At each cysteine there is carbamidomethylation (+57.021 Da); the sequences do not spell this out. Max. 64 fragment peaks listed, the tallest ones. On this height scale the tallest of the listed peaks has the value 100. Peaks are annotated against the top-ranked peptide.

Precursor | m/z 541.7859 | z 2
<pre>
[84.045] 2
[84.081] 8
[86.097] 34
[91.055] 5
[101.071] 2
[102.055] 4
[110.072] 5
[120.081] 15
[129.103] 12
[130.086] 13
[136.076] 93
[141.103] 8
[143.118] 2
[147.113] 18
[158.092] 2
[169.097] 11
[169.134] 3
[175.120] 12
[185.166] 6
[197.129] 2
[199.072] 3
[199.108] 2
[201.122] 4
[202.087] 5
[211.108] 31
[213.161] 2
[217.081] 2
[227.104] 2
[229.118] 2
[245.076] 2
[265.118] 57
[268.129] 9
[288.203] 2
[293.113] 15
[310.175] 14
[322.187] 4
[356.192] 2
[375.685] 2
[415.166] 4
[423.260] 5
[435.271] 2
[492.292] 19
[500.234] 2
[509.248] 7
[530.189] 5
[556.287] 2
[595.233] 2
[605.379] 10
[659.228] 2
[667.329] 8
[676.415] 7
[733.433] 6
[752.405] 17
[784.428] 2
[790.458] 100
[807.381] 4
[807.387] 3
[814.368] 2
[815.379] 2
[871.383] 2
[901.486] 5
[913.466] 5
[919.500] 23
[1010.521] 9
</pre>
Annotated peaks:
175.120  y1
322.187  y2
435.271  y3
492.292  y4
605.379  y5
676.415  y6
733.433  y7
790.458  y8
919.500  y9
293.113  b2
158.092  y1-NH3
901.486  y9-H2O
265.118  a2
84.045  immonium E-H2O
86.097  immonium L/I
102.055  immonium E
120.081  immonium F
136.076  immonium Y
Candidate sequences: {"YEGGALGIFR": "99%"}
Chemical formula: C50H75N13O14; Theoretical neutral mass: 1081.5556 Da; Bonds covered: 9 of 9; Protein's organism: Sordaria macrospora; Order not fixed by the main ion series: none

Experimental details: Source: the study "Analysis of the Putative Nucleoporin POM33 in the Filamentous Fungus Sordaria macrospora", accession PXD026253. The material is from Sordaria macrospora. Recorded for this sample: material: mycelium; medium: biomalt maize medium (BMM), liquid; time: 3 days growth; extract: anti-TagRFP-T pulldown, in-gel tryptic digest. Peptides were generated by digestion with trypsin. The instrument used was Q Exactive HF. Fragments with a clear isotope pattern were recalculated as singly charged ions.